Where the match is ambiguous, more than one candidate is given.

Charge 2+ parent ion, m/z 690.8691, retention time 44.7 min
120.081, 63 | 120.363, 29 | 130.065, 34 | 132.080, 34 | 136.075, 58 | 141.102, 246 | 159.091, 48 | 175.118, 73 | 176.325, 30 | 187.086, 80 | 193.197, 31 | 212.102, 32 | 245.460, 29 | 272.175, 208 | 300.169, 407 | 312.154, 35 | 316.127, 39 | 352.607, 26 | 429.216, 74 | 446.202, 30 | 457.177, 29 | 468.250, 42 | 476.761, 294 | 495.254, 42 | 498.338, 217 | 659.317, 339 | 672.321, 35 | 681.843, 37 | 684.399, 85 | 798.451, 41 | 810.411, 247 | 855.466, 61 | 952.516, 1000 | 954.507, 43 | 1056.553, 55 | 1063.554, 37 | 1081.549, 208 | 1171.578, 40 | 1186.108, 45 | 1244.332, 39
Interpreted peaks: {"175.118": "y1+ +R", "498.338": "y4+ +PLI", "684.399": "y6+ +GE", "798.451": "y7+ +N", "855.466": "y8+ +G", "952.516": "y9+ +P", "476.761": "y9++", "1081.549": "y10+ +E", "300.169": "b2+ +LW", "429.216": "b3+ +E", "468.250": "y9-NH3++", "1063.554": "y10-H2O+", "272.175": "a2+", "316.127": "internal WE", "159.091": "imm(W)"}
Interpretation: LWEPGNGEPLIR (confidence 99%)
Mods: none; Formula: C63H97N17O18; Precursor mass error: +2.8 ppm; Share of listed intensity explained: 62%; Backbone bonds with an ion: 7 of 11; Species: Caenorhabditis elegans

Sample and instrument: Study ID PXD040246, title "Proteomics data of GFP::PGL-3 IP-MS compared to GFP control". The sample is from Caenorhabditis elegans. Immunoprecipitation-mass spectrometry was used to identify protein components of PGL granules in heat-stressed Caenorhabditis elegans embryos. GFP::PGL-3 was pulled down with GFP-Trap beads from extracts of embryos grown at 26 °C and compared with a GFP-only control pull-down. The sample: material: embryos; treatment: heat stress (26 °C); extract: GFP-Trap immunoprecipitation. Peptides were produced with trypsin as the protease. Data were collected with HCD fragmentation on Orbitrap Exploris 480.